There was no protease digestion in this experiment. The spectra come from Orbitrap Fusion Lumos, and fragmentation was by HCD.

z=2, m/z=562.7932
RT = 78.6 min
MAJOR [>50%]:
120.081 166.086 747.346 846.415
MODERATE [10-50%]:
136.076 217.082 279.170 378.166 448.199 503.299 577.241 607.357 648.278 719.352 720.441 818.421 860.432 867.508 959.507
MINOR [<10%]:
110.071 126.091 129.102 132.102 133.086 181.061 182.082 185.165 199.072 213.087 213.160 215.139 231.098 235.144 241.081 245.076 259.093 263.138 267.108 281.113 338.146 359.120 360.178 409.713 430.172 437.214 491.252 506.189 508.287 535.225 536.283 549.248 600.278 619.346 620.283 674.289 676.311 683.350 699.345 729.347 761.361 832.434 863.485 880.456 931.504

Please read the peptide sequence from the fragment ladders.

At charge 2+, a precursor m/z of 562.7932 gives a neutral mass of 1123.572 Da.

b ladder, read from the N-terminal end, beginning with a proton (1.007):
b? 448.199: +447.192 = a gap, not read here
b? 577.241: +129.042 = E
b? 648.278: +71.037 = A
b? 747.346: +99.068 = V
b? 846.415: +99.069 = V
b? 959.507: +113.092 = L/I
Delta (MH+ - H2O - last b): 147.06 = F

These singly charged ions give only part of the sequence: (447.192 Da)EAVVLF. L stands for leucine or isoleucine, which have the same mass.

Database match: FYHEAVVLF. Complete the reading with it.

447.192: FYH, 447.191 by calculation
The whole peptide comes to 1123.570 Da, against 1123.572 measured.

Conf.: high
What each peak is: imm. H at 110.07; imm. F at 120.08; imm. Y at 136.08; y1 at 166.09; int. VL-CO at 185.17; int. VL at 213.16; int. HE at 267.11; y2 at 279.17; int. HEA at 338.15; int. YHE at 430.17; int. HEAV at 437.21; b3 at 448.20; a4 at 549.25; b4 at 577.24; a5 at 620.28; b5 at 648.28; a6 at 719.35; b6 at 747.35; a7 at 818.42; b7 at 846.42; a8 at 931.50; b8 at 959.51